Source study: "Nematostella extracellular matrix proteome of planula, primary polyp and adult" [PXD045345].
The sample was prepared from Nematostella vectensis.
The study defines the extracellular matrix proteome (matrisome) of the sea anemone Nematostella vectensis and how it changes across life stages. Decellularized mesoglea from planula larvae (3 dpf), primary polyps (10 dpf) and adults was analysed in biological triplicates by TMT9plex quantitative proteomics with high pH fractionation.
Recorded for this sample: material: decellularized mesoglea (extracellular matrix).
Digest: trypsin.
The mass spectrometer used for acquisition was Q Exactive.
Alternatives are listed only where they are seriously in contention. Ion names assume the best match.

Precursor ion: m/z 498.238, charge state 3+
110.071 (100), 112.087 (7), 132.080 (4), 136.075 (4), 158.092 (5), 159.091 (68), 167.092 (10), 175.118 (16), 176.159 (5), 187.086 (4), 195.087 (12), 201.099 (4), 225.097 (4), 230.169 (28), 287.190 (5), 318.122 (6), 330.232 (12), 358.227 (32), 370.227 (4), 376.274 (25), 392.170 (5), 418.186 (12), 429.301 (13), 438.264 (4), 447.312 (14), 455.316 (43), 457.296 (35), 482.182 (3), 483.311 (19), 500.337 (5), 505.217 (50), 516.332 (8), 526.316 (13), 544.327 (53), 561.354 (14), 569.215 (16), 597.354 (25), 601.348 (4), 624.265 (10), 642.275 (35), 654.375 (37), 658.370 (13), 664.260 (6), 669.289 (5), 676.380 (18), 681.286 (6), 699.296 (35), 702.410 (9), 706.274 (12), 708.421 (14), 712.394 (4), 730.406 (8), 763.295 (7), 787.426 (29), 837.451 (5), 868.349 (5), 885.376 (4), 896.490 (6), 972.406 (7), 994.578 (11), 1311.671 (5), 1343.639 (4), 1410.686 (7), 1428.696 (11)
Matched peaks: 175.118 = y1, 482.182 = y3, 569.215 = y4, 706.274 = y5, 763.295 = y6, 287.190 = b1, 358.227 = b2, 457.296 = b3, 544.327 = b4, 730.406 = b5, 787.426 = b6, 158.092 = y1-17, 318.122 = y2-17, 418.186 = y3-64, 505.217 = y4-64, 642.275 = y5-64, 699.296 = y6-64, 885.376 = y7-64, 972.406 = y8-64, 526.316 = b4-18, 712.394 = b5-18, 330.232 = a2, 429.301 = a3, 516.332 = a4, 702.410 = a5, 167.092 = GH-28 internal, 195.087 = GH internal, 225.097 = HS internal, 110.071 = immonium H, 112.087 = immonium R-17, 159.091 = immonium W, 230.169 = cleaved tag
Best hit: (+229.16)-GAVSWGHSM(+15.99)C(+57.02)R
Estimated confidence: 99%
Backbone bonds with an ion: 9 of 10; From protein: Peptidase S1 domain-containing protein (NEMVEDRAFT_v1g105779, A7S5Y0); Order not fixed by the main ion series: M9-C10